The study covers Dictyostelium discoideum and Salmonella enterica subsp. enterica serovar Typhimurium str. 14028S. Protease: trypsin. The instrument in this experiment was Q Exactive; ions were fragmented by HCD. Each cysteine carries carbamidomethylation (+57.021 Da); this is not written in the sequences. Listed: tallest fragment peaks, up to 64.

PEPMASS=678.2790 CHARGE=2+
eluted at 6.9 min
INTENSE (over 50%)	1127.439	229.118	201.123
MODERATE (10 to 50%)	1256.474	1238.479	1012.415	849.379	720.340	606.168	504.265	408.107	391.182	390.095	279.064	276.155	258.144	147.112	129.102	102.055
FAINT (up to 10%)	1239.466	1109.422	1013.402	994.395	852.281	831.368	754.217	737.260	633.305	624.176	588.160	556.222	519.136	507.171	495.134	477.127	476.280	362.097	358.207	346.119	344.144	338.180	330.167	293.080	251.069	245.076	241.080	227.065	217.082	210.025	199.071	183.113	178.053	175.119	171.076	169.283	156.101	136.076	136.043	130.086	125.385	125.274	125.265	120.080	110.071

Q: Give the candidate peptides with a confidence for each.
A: VEDM(diox)ESELDEK
Probability correct: 90%

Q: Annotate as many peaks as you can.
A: imm E = 102.055, y1-18 = 129.102, y1-17 = 130.086, y1 = 147.112, internal-ES-18 = 199.071, a2 = 201.123, internal-ES = 217.082, internal-ED-18 = 227.065, b2 = 229.118, internal-ED = 245.076, internal-DM(diox)-28 = 251.069, y2-18 = 258.144, y2 = 276.155, internal-DM(diox) = 279.064, internal-M(diox)E = 293.080, internal-SEL = 330.167, b3 = 344.144, internal-EDM(diox)-18 = 390.095, y3 = 391.182, internal-EDM(diox) = 408.107, internal-DM(diox)ES = 495.134, y4 = 504.265, b4 = 507.171, y5 = 633.305, y6 = 720.340, y7-18 = 831.368, y7 = 849.379, b7 = 852.281, y8-18 = 994.395, y8 = 1012.415, y9-18 = 1109.422, y9 = 1127.439, y10-18 = 1238.479, y10-17 = 1239.466, y10 = 1256.474

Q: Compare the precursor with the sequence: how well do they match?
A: The error is -0.9 ppm relative to the theoretical m/z of 678.2796.

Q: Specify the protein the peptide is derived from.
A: Myosin-2 heavy chain (mhcA, P08799, Dictyostelium discoideum), residues 900 to 910.

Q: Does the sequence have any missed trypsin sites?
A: It has none.

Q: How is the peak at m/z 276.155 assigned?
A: m/z 276.155 is identified as y2, representing the last 2 residues (EK), charge 1+.